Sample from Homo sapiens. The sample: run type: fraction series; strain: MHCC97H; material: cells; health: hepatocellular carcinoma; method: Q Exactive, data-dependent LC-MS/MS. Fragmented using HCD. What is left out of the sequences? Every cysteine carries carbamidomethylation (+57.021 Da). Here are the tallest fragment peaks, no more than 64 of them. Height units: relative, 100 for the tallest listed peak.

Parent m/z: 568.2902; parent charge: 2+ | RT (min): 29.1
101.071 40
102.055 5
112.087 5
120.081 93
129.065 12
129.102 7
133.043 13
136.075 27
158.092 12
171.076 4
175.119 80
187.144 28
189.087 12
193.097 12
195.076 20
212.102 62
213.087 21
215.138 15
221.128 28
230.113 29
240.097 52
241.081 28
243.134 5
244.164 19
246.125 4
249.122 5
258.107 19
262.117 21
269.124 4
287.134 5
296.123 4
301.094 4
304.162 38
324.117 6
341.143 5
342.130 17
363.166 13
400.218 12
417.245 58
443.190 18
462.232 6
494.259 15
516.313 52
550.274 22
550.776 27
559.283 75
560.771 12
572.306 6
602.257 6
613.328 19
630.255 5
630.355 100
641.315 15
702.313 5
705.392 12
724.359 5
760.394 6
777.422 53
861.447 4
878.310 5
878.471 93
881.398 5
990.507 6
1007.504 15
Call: QETFNVIER
Estimated probability: 99%
Lower-ranked matches: none
Modified residues: none; Calculated monoisotopic mass: 1134.5669 Da; Precursor error: -1.0 ppm; Share of listed intensity explained: 71%; Backbone bonds with an ion: 8 of 8; Stretches of unproven order: none
Peak labels:
101.071: a(1)+
102.055: imm(E)
112.087: imm(R-NH3)
120.081: imm(F)
158.092: y(1)-NH3+
175.119: y(1)+
215.138: int(IE-CO)
221.128: int(TF-CO)
230.113: a(2)+
240.097: b(2)-H2O+
241.081: b(2)-NH3+
243.134: int(IE)
249.122: int(TF)
258.107: b(2)+
262.117: int(FN)
287.134: y(2)-NH3+
304.162: y(2)+
341.143: b(3)-H2O+
342.130: b(3)-NH3+
363.166: int(TFN)
400.218: y(3)-NH3+
417.245: y(3)+
462.232: int(TFNV)
516.313: y(4)+
559.283: precursor-H2O++
602.257: b(5)-H2O+
613.328: y(5)-NH3+
630.355: y(5)+
702.313: b(6)-NH3+
760.394: y(6)-NH3+
777.422: y(6)+
861.447: y(7)-NH3+
878.471: y(7)+
1007.504: y(8)+